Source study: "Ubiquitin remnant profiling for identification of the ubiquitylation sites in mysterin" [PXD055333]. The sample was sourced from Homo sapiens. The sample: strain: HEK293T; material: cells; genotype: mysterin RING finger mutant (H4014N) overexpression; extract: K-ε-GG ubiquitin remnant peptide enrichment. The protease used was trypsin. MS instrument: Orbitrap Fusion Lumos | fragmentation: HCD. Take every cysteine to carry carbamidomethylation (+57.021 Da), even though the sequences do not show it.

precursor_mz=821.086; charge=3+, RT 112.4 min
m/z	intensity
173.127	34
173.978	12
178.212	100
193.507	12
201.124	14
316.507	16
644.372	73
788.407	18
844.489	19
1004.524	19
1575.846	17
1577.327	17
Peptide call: SLFDYFLTDLK(gg)CSLPATLSR
Confidence: 0.90
Molecular formula: C111H173N27O34S
Calculated mass: 2460.2359 Da
Backbone bonds with an ion: 5 of 19
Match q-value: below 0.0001
Species: Homo sapiens
Observed mass: 2460.236 Da
Peak labels:
173.13  a2
201.12  b2
644.37  y6
788.41  y13^2+
844.49  y8
1004.52  y9
1575.85  y13